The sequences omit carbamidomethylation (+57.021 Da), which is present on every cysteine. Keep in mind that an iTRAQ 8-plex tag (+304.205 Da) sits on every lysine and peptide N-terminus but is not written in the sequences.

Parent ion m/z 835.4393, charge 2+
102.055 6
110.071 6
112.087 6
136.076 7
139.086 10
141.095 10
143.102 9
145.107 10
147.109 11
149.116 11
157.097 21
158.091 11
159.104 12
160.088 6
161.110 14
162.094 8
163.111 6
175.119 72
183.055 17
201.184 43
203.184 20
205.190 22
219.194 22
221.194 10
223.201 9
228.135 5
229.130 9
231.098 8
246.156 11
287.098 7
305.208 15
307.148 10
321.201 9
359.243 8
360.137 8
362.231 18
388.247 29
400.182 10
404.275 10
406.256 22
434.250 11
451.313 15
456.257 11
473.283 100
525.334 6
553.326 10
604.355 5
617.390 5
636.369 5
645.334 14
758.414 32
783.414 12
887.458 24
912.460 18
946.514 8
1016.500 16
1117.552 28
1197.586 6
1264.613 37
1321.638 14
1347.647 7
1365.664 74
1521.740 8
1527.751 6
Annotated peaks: {"y1+ +R": 175.119, "y2+ +A": 246.156, "y3+ +I": 359.243, "y4+ +N": 473.283, "y6+ +GD": 645.334, "y7+ +L": 758.414, "y8+ +E": 887.458, "y9+ +E": 1016.500, "y10+ +T": 1117.552, "y11+ +F": 1264.613, "b1+ +T": 406.256, "b2+ +F": 553.326, "b4+ +TE": 783.414, "b5+ +E": 912.460, "b8+ +LGD": 1197.586, "y1-NH3+": 158.091, "y2-NH3+": 229.130, "y4-NH3+": 456.257, "b3-H2O+": 636.369, "a2+": 525.334, "internal NI": 228.135, "internal TE": 231.098, "internal GDN": 287.098, "internal TEE": 360.137, "internal LGDN": 400.182, "immonium E": 102.055, "immonium R-NH3": 112.087}
Likeliest peptide: TFTEELGDNIAR
Confidence: confident, 99%
Elemental formula: C65[13C]7H116N19[15N]O25 | Theoretical neutral mass: 1668.8626 Da | Share of listed intensity explained: 49% | Bond coverage: 10 of 11 | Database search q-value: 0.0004 | Protein: NADH:ubiquinone reductase (non-electrogenic) (PHATRDRAFT_11373, B7FV69) | Organism: Phaeodactylum tricornutum | Stretches of unproven order: G7-D8

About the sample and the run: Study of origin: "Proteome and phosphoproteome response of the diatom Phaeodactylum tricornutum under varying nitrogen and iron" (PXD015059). Biological source: Phaeodactylum tricornutum. The sample: material: cells. Enzyme used for proteolysis: trypsin. The measurements were made on LTQ Orbitrap Velos.